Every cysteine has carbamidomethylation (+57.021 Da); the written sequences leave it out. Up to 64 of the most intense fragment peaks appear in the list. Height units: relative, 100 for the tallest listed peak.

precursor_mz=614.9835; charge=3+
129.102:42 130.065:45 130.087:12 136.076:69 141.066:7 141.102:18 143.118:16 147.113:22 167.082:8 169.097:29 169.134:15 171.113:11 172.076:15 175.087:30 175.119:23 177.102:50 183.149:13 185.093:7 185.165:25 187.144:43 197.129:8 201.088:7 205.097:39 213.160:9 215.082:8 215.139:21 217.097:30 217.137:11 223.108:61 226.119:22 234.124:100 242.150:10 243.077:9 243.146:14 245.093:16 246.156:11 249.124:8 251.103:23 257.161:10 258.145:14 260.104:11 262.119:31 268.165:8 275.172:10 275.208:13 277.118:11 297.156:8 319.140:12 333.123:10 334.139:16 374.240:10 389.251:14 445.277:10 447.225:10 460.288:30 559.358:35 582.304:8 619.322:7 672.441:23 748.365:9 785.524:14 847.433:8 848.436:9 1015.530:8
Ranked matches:
- NFGFEMNSMLIVANKK 0.99
Formula: C82H131N21O23S2
Mass error: +6.4 ppm
Explained intensity: 31%
Bonds covered: 9 of 15
Protein match: Glycine betaine/L-proline ABC transporter substrate-binding protein ProX (proX, A0ABD4QUP2)
Position in protein: 254-269
Neutral mass: 1841.929 Da
Stretches of unproven order: N1-F2, F4-M9
Marked peaks:
129.102 y1-H2O
130.087 y1-NH3
147.113 y1
234.124 a2
245.093 b2-NH3
262.119 b2
275.208 y2
319.140 b3
333.123 MNS internal
334.139 GFE internal
389.251 y3
460.288 y4
559.358 y5
672.441 y6
785.524 y7
Further peaks fit a co-eluting peptide: VLPAVEMLEAR, 2+, precursor 614.34. Ions: y1 175.119, b2 213.160, y2 246.156, y5 619.322, y6 748.365, y7 847.433, y9 1015.530

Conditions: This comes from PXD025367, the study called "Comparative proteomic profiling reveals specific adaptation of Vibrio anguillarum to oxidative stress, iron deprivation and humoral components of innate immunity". Derived from Vibrio anguillarum. Cultures in LB with 2% salt (LBs20) at 25°C harvested at several OD600 values or grown in M9va with salmon serum; pellet and secretome separated, bead homogenization, TCA precipitation, trypsin digestion, nanoLC-MS/MS on Ultimate 3000 with Q Exactive. Proteolytic enzyme: trypsin. Spectra from Q Exactive, fragmentation method HCD.